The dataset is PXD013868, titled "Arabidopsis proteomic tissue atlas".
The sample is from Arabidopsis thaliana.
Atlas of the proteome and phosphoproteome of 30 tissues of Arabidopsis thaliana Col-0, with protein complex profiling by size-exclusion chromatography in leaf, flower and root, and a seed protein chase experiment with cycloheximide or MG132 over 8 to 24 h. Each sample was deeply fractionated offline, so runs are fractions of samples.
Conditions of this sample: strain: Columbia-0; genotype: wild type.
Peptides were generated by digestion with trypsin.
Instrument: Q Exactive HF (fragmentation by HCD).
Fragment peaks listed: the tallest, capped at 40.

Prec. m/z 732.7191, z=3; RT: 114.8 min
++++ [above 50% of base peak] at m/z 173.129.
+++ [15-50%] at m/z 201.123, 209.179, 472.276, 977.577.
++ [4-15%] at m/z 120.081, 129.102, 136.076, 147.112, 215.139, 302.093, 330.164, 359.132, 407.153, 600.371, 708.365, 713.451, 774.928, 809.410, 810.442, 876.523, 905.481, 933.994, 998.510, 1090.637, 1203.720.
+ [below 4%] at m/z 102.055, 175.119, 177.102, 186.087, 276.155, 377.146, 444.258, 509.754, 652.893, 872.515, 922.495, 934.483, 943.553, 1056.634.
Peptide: SLEGW(+3.99)ADETLLTYLKPVEK
Probability correct: 0.90
Alternative assignments: -
Calculated mass: 2195.1362 Da | Precursor error: -0.3 ppm | Bond coverage: 15 of 18 | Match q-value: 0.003 | Observed mass: 2195.135 Da
Ion assignments: 173.129: a2, 201.123: b2, 472.276: y4, 977.577: y8, 810.442: y14^2, 1090.637: y9, 933.994: y16^2, 998.510: y17^2, 600.371: y5, 774.928: y13^2, 876.523: y7, 129.102: y1-H2O, 713.451: y6, 330.164: b3, 359.132: EGW(+3.99)-H2O internal, 136.076: Imm-Y, 215.139: TL internal, 147.112: y1, 905.481: y15^2, 1203.720: y10, 377.146: EGW(+3.99) internal, 102.055: Imm-E, 276.155: y2, 652.893: y11^2